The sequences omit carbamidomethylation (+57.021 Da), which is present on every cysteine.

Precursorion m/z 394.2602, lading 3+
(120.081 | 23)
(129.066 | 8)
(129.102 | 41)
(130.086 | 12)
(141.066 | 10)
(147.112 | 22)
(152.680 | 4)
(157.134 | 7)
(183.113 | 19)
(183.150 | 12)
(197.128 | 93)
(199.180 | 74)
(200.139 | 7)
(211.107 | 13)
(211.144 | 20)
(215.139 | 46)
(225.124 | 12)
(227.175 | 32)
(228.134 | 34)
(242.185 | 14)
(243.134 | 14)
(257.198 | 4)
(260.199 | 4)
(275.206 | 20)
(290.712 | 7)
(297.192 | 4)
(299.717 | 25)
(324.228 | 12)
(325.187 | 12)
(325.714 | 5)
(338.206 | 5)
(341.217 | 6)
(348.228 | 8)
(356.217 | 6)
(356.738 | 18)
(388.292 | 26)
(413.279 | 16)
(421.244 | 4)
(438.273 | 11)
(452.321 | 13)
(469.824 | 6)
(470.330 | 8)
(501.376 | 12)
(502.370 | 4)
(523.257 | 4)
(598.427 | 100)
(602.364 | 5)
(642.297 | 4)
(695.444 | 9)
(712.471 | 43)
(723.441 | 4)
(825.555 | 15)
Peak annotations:
y1-H2O	129.102
y1-NH3	130.086
y1	147.112
int(PL-CO)	183.150
int(LL-CO)	199.180
int(LN-CO)	200.139
int(PL)	211.144
a2	215.139
b2-H2O	225.124
int(LL)	227.175
int(LN)	228.134
int(LK)	242.185
b2	243.134
y2-H2O	257.198
y2	275.206
y5²⁺	299.717
int(PLL)	324.228
int(LNP)	325.187
b3-H2O	338.206
int(LLN)	341.217
y6-NH3²⁺	348.228
b3	356.217
y6²⁺	356.738
y3	388.292
y7²⁺	413.279
int(LLNP)	438.273
int(PLLK)	452.321
y8²⁺	469.824
y4	501.376
y5	598.427
y6-NH3	695.444
y6	712.471
y7	825.555
Candidates: {"ELLLNPLLKK": 0.99}
Modified residues: none
Molecular formula: C56H101N13O14
Monoisotopic mass: 1179.7591 Da

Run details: Proteins were subjected to digestion with trypsin. The data come from Q Exactive HF.